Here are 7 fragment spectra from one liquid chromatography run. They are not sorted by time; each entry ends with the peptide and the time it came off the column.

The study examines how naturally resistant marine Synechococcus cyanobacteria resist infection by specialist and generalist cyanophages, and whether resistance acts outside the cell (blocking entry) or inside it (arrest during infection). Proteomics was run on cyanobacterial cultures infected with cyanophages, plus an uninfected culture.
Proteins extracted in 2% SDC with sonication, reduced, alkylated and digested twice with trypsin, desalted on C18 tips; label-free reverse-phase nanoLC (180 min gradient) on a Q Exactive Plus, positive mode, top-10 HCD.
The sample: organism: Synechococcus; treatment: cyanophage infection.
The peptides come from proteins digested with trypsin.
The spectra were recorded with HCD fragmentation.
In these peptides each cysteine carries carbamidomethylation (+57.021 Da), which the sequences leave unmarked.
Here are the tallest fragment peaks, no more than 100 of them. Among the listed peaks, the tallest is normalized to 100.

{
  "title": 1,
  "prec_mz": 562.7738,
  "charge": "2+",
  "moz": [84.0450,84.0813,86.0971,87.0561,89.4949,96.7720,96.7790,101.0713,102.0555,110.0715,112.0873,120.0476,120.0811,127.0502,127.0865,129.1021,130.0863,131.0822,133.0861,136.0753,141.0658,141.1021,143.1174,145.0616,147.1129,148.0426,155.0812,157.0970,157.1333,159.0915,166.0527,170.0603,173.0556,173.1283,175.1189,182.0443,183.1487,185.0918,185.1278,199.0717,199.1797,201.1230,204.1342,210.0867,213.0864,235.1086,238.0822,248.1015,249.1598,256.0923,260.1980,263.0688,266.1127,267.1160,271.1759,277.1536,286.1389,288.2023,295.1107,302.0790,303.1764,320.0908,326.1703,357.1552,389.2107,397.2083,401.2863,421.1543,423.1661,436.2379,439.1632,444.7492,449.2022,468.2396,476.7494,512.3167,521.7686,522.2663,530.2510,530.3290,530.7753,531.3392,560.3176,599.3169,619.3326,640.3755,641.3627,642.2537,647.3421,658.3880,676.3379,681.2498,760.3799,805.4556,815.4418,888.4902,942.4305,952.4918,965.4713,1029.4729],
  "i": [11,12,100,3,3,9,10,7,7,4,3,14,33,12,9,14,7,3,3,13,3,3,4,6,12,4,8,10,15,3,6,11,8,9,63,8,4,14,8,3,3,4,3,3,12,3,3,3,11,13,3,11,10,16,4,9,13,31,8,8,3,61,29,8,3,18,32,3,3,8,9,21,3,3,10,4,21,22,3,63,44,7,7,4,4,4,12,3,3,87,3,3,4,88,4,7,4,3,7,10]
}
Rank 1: GDM[+15.9949]FQELLR (confident)
Labelled peaks:
y1: 175.1189
y2: 288.2023
y3: 401.2863
y4: 530.3290
y5: 658.3880
y6: 805.4556
y7: 952.4918
y7^2: 476.7494
b2: 173.0556
b3: 320.0908
y2-NH3: 271.1759
y4-H2O: 512.3167
y5-H2O: 640.3755
y5-NH3: 641.3627
y7-CH4SO: 888.4902
y7-CH4SO^2: 444.7492
y7-NH3^2: 468.2396
b3-CH4SO: 256.0923
b3-H2O: 302.0790
a2: 145.0616
p-CH4SO^2: 530.7753
internal DM[+15.9949]: 263.0688
internal M[+15.9949]F-CO: 267.1160
internal M[+15.9949]F: 295.1107
internal M[+15.9949]FQ: 423.1661
imm(E-H2O): 84.0450
imm(L/I): 86.0971
imm(Q): 101.0713
imm(E): 102.0555
imm(R-NH3): 112.0873
imm(F): 120.0811
RT: 144.6 min

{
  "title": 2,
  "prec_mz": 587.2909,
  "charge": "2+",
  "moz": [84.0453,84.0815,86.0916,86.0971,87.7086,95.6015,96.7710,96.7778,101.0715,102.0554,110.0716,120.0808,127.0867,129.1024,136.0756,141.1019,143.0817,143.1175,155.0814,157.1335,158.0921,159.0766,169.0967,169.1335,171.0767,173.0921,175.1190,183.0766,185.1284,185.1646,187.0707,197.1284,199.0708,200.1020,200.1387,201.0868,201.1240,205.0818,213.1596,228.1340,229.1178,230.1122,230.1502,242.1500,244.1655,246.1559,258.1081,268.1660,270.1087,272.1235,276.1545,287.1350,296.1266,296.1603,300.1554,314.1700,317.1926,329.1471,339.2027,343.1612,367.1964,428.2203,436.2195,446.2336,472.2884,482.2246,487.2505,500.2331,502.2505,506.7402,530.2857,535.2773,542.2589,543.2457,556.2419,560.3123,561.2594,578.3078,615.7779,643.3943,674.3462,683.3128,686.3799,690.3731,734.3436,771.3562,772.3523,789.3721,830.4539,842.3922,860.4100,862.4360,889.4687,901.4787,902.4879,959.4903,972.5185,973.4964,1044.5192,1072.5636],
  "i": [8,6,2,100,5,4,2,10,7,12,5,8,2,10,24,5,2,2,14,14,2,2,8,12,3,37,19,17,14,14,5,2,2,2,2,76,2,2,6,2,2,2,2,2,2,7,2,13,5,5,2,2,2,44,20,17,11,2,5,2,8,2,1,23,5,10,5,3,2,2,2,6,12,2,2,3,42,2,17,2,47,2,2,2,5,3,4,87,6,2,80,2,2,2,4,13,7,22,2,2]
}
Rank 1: EALADLDEAAR (confident)
Labelled peaks:
y1: 175.1190
y2: 246.1559
y3: 317.1926
y4: 446.2336
y5: 561.2594
y6: 674.3462
y7: 789.3721
y8: 860.4100
y9: 973.4964
y9^2: 487.2505
b2: 201.0868
b3: 314.1700
b5: 500.2331
y1-NH3: 158.0921
y4-H2O: 428.2203
y5-H2O: 543.2457
y7-H2O: 771.3562
y7-NH3: 772.3523
y8-H2O: 842.3922
b2-H2O: 183.0766
b3-H2O: 296.1603
b4-H2O: 367.1964
b5-H2O: 482.2246
a1: 102.0554
a2: 173.0921
internal AA: 143.0817
internal AL-CO: 157.1335
internal AD-CO: 159.0766
internal AL: 185.1284
internal AD: 187.0707
internal DL-CO: 201.1240
internal DL: 229.1178
internal EAA: 272.1235
internal LAD: 300.1554
imm(E-H2O): 84.0453
imm(L/I): 86.0971
RT: 111.5 min

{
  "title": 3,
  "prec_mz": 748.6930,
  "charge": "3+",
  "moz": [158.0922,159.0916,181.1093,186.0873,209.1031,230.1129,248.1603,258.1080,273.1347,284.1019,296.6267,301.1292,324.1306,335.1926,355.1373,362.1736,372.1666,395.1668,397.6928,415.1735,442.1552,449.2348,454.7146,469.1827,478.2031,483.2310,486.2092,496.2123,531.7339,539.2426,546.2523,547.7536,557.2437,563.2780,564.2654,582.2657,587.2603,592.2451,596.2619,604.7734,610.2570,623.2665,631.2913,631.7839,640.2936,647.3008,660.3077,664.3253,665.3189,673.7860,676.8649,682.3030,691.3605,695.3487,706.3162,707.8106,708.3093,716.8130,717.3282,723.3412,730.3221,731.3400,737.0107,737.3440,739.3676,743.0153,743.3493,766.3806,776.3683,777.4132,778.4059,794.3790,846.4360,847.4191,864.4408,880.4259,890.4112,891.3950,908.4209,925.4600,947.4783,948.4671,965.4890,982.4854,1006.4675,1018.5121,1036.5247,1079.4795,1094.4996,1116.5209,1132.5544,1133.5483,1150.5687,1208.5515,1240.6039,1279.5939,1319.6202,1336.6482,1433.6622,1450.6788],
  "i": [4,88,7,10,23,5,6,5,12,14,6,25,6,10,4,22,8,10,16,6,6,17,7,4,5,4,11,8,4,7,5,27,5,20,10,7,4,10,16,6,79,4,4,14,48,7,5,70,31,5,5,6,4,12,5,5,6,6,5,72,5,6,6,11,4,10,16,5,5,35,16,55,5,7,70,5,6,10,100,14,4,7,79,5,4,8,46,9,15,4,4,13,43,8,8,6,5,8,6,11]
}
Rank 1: HADATNIANWNATSITNNSTK (confident)
Labelled peaks:
y2: 248.1603
y3: 335.1926
y4: 449.2348
y5: 563.2780
y6: 664.3253
y7: 777.4132
y8: 864.4408
y9: 965.4890
y10: 1036.5247
y11: 1150.5687
y12: 1336.6482
y13: 1450.6788
y17^2: 925.4600
b2: 209.1031
b3: 324.1306
b4: 395.1668
b5: 496.2123
b6: 610.2570
b7: 723.3412
b7^2: 362.1736
b8: 794.3790
b8^2: 397.6928
b9: 908.4209
b9^2: 454.7146
b10: 1094.4996
b10^2: 547.7536
b11: 1208.5515
b11^2: 604.7734
b12^2: 640.2936
y5-NH3: 546.2523
y5-H2O^2: 273.1347
y6-NH3: 647.3008
y8-H2O: 846.4360
y8-NH3: 847.4191
y9-H2O: 947.4783
y9-NH3: 948.4671
y10-H2O: 1018.5121
y11-H2O: 1132.5544
y11-NH3: 1133.5483
y12-NH3: 1319.6202
y12-NH3^2: 660.3077
y13-NH3: 1433.6622
b5-H2O: 478.2031
b6-H2O: 592.2451
b6-H2O^2: 296.6267
b7-NH3: 706.3162
b8-H2O: 776.3683
b9-H2O: 890.4112
b9-NH3: 891.3950
b10-NH3^2: 539.2426
b11-NH3^2: 596.2619
b12-H2O^2: 631.2913
b12-NH3^2: 631.7839
b13-NH3^2: 682.3030
a2: 181.1093
a6: 582.2657
a7: 695.3487
a8: 766.3806
a9: 880.4259
p-NH3^3: 743.0153
internal AN-CO: 158.0922
internal AN: 186.0873
internal ADA: 258.1080
internal NW: 301.1292
internal ANW: 372.1666
internal NWN: 415.1735
internal ANWN: 486.2092
p-NH3^3 iso1: 743.3493
RT: 130.6 min

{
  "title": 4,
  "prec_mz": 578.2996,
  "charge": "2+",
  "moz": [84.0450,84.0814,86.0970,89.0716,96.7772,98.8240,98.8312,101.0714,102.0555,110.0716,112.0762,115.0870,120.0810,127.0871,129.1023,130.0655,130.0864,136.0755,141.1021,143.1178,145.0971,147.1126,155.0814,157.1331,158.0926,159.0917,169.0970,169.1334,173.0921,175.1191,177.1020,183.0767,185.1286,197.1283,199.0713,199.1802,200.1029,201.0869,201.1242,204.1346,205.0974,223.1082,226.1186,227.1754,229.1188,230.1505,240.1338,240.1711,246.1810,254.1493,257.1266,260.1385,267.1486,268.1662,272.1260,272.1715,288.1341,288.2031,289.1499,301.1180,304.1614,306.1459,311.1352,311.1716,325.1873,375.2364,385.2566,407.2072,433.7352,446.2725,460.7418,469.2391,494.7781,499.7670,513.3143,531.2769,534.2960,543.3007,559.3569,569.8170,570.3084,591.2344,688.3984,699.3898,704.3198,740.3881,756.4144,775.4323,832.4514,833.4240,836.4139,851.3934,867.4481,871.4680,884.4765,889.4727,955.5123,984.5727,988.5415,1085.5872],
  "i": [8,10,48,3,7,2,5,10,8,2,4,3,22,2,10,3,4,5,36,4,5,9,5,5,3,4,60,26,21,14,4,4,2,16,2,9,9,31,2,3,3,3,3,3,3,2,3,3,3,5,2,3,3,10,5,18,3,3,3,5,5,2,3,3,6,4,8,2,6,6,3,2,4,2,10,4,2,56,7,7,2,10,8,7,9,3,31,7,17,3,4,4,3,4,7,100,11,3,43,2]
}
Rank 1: AEAQGWQLPR (confident)
Labelled peaks:
y1: 175.1191
y2: 272.1715
y3: 385.2566
y4: 513.3143
y5: 699.3898
y6: 756.4144
y7: 884.4765
y8: 955.5123
b2: 201.0869
b3: 272.1260
y1-NH3: 158.0926
y7-NH3: 867.4481
b2-H2O: 183.0767
a2: 173.0921
internal AQG: 257.1266
imm(E-H2O): 84.0450
imm(L/I): 86.0970
imm(Q): 101.0714
imm(E): 102.0555
imm(W): 159.0917
RT: 119.6 min

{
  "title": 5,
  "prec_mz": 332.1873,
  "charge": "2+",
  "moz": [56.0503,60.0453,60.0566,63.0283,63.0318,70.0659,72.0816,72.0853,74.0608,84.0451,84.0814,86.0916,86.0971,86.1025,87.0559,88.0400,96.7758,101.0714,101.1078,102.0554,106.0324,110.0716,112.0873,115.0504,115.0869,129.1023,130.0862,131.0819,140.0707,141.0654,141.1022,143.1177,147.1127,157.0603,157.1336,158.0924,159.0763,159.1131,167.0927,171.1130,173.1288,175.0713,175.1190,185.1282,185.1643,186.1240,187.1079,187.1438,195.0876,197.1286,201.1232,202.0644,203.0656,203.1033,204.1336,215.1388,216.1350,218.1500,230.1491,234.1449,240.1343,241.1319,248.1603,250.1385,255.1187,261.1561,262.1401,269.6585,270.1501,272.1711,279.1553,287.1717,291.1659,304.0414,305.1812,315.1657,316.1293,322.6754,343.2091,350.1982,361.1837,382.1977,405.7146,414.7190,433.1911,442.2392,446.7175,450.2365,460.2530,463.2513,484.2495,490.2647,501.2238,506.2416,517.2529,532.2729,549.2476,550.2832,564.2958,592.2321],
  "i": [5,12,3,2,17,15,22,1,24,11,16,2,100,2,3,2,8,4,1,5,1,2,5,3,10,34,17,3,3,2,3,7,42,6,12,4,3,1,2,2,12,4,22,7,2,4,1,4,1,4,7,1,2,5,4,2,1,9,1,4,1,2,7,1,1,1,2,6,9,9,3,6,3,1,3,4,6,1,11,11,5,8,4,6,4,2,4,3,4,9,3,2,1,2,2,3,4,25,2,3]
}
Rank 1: LSGTGTK (probable)
Labelled peaks:
y1: 147.1127
y2: 248.1603
y3: 305.1812
y5: 463.2513
y6: 550.2832
b2: 201.1232
y1-H2O: 129.1023
y1-NH3: 130.0862
y3-H2O: 287.1717
y6-H2O: 532.2729
b3-H2O: 240.1343
a2: 173.1288
a3: 230.1491
imm(S): 60.0453
imm(T): 74.0608
imm(K-NH3): 84.0814
imm(L/I): 86.0971
imm(K): 101.1078
RT: 38.6 min

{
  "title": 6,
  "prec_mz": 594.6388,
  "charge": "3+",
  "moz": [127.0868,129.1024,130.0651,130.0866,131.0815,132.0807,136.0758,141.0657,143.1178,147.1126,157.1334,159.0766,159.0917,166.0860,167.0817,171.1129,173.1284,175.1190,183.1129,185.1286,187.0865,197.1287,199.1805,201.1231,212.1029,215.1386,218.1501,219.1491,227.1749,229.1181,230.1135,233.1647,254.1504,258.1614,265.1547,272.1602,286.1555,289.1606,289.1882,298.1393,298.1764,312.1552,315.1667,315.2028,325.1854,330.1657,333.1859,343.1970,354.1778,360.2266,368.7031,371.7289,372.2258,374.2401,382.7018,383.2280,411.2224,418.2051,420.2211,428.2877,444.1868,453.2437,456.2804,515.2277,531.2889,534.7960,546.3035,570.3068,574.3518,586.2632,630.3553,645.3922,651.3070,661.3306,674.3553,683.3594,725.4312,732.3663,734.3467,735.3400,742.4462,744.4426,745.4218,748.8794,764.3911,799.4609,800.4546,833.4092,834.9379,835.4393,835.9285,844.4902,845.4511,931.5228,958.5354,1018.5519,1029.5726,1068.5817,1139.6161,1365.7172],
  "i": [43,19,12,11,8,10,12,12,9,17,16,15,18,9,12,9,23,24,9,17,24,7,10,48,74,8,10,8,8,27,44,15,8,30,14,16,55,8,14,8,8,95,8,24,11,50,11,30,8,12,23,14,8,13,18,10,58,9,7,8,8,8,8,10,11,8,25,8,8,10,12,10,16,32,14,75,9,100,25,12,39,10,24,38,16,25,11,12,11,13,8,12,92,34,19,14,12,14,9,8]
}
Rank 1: VWMPEAHSVTLLEGGR (confident)
Labelled peaks:
y1: 175.1190
y3: 289.1606
y4: 418.2051
y5: 531.2889
y7: 745.4218
y8: 844.4902
y9: 931.5228
y10: 1068.5817
y10^2: 534.7960
y11: 1139.6161
y11^2: 570.3068
y13: 1365.7172
y13^2: 683.3594
y14^2: 748.8794
b2: 286.1555
y13-H2O^2: 674.3553
y15-NH3^2: 833.4092
a2: 258.1614
internal PEA: 298.1393
imm(W): 159.0917
RT: 157.2 min

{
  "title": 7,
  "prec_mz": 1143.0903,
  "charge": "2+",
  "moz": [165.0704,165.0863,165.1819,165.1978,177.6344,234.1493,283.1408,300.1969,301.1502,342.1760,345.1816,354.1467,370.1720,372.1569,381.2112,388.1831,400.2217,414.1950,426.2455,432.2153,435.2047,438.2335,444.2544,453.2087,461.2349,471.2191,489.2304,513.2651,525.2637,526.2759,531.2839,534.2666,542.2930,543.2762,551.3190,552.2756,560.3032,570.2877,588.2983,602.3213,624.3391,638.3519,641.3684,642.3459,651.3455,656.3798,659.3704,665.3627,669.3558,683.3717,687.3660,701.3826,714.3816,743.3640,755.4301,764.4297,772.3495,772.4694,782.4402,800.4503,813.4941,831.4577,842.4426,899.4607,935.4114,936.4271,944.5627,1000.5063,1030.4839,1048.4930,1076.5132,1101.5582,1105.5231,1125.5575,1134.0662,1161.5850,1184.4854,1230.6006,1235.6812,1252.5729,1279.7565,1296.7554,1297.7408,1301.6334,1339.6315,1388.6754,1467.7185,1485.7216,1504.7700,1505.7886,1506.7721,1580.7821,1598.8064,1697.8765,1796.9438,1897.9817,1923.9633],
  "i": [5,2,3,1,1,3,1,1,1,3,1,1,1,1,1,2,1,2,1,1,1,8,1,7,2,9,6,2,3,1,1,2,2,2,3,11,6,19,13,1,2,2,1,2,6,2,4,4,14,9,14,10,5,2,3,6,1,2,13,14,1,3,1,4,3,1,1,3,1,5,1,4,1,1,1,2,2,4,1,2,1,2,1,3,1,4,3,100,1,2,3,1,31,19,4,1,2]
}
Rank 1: VGSGSTVVLPSAETTGQYIGFSK (confident)
Labelled peaks:
y3: 381.2112
y4: 438.2335
y5: 551.3190
y6: 714.3816
y7: 842.4426
y8: 899.4607
y9: 1000.5063
y10: 1101.5582
y11: 1230.6006
y12: 1301.6334
y13: 1388.6754
y14: 1485.7216
y14^2: 743.3640
y15: 1598.8064
y16: 1697.8765
y17: 1796.9438
y18: 1897.9817
b4: 301.1502
b5: 388.1831
b6: 489.2304
b7: 588.2983
b8: 687.3660
b9: 800.4503
y14-H2O: 1467.7185
y15-H2O: 1580.7821
b4-H2O: 283.1408
b5-H2O: 370.1720
b6-H2O: 471.2191
b7-H2O: 570.2877
b8-H2O: 669.3558
b9-H2O: 782.4402
a6: 461.2349
a7: 560.3032
a8: 659.3704
RT: 167.7 min